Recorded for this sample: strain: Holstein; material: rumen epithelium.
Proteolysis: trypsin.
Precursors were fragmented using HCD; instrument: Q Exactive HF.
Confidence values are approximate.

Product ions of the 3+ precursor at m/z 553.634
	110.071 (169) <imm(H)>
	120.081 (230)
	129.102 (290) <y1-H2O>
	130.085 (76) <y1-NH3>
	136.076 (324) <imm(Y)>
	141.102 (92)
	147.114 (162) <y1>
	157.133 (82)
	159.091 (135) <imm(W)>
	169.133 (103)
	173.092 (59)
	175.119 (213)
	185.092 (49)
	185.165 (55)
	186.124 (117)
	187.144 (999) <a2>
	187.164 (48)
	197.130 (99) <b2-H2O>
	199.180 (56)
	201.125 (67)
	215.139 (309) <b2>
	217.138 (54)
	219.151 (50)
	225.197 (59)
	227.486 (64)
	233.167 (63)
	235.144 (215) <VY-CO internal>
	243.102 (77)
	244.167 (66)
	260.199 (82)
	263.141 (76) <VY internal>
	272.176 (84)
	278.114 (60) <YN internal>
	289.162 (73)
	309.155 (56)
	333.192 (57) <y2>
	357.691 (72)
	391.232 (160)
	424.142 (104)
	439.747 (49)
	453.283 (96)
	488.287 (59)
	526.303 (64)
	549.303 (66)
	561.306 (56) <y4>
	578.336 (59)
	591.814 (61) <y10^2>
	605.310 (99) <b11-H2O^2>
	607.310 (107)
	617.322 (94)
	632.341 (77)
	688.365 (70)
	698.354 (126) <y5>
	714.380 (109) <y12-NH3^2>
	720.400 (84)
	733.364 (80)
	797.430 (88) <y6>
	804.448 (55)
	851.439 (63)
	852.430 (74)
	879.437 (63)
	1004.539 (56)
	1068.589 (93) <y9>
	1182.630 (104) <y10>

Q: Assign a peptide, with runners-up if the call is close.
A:
  TIVYNGTLVHEVWK, probability 99%

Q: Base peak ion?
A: The m/z 187.144 peak is a2, meaning the first 2 residues (TI), charge 1+, minus CO.

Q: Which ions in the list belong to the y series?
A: y1, y2, y4, y5, y6, y9 and y10.

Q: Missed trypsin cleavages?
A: No missed sites.

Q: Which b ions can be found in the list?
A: b2.